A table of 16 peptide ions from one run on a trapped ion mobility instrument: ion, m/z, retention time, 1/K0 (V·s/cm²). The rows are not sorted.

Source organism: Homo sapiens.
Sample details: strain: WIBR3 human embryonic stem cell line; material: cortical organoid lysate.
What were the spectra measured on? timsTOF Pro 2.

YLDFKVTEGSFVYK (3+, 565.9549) RT 58.0 min; 1/K0 = 0.814
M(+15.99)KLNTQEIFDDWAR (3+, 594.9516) RT 56.3 min; 1/K0 = 0.789
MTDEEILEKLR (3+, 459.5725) RT 48.4 min; 1/K0 = 0.765
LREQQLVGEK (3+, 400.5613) RT 13.2 min; 1/K0 = 0.693
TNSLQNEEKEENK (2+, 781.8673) RT 4.3 min; 1/K0 = 0.979
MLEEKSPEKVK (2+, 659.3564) RT 8.7 min; 1/K0 = 0.942
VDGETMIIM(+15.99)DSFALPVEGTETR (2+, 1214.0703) RT 75.6 min; 1/K0 = 1.236
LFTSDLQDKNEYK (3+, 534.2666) RT 31.5 min; 1/K0 = 0.782
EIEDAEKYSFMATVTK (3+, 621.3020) RT 50.0 min; 1/K0 = 0.851
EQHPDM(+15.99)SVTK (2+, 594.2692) RT 3.7 min; 1/K0 = 0.856
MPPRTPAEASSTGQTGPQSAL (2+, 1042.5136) RT 35.8 min; 1/K0 = 1.105
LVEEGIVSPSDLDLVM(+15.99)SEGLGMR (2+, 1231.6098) RT 77.1 min; 1/K0 = 1.246
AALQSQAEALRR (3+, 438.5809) RT 17.9 min; 1/K0 = 0.727
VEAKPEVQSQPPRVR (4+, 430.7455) RT 15.3 min; 1/K0 = 0.780
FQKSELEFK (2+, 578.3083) RT 23.6 min; 1/K0 = 0.896
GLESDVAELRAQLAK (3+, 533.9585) RT 58.3 min; 1/K0 = 0.782